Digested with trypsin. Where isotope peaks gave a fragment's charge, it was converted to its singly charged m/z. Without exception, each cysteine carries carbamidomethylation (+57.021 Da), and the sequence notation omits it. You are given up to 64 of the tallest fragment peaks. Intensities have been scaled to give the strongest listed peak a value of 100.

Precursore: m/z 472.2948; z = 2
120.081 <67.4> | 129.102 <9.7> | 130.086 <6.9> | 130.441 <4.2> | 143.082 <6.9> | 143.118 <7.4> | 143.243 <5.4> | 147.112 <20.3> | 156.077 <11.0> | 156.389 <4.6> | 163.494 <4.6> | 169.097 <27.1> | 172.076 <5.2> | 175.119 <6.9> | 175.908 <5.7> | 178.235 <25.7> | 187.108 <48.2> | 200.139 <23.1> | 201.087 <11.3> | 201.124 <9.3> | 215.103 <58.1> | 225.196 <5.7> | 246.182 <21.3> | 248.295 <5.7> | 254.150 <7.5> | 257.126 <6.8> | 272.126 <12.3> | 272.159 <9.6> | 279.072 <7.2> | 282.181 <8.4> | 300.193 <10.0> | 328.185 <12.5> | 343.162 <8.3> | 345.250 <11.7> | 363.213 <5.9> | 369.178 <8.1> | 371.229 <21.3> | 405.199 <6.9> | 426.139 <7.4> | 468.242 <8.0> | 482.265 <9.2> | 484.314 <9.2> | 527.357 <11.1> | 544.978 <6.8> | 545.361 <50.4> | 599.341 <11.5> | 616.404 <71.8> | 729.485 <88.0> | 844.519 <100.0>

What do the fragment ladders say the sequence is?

The uncharged mass of the precursor at m/z 472.2948 (2+) is 942.575 Da.

Reading from the C-terminal end, the y series starts at water plus a proton (19.018):
y1 147.112: +128.094 = K
y2 246.182: +99.070 = V
y3 345.250: +99.068 = V
y5 545.361: +200.111 = a gap that may be L/I + S, or T + V (this step gives no order)
y6 616.404: +71.043 = A
y7 729.485: +113.081 = L/I
y8 844.519: +115.034 = D
MH+ minus the last y ion: 99.06 = V

Series: b; read from: N-terminus; start: a proton (1.007):
b2 215.103: +214.096 = a gap that may be D + V (this step gives no order)
b3 328.185: +113.082 = L/I
b 599.341: +271.156 = a gap of unknown composition
Mass difference, last b ion to MH+ minus H2O: 326.23 = a gap of unknown composition

Together the steps give VDLA[200.111 Da]VVK, with each open stretch written as its mass. Leu and Ile weigh the same, so both are written L.

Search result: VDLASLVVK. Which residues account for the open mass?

200.111 Da is SL, whose residues add up to 200.116.
Whole peptide: calculated 942.575 Da, measured 942.575.

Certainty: near certain
Fragment annotation:
ion	m/z
y1-H2O	129.102
y1-NH3	130.086
y1	147.112
a2	187.108
int. SL	201.124
b2	215.103
y2	246.182
int. LAS-H2O	254.150
int. LAS	272.159
a3	300.193
b3	328.185
y3	345.250
int. ASLV	371.229
b5-H2O	468.242
y5-H2O	527.357
y5	545.361
b6	599.341
y6	616.404
y7	729.485
y8	844.519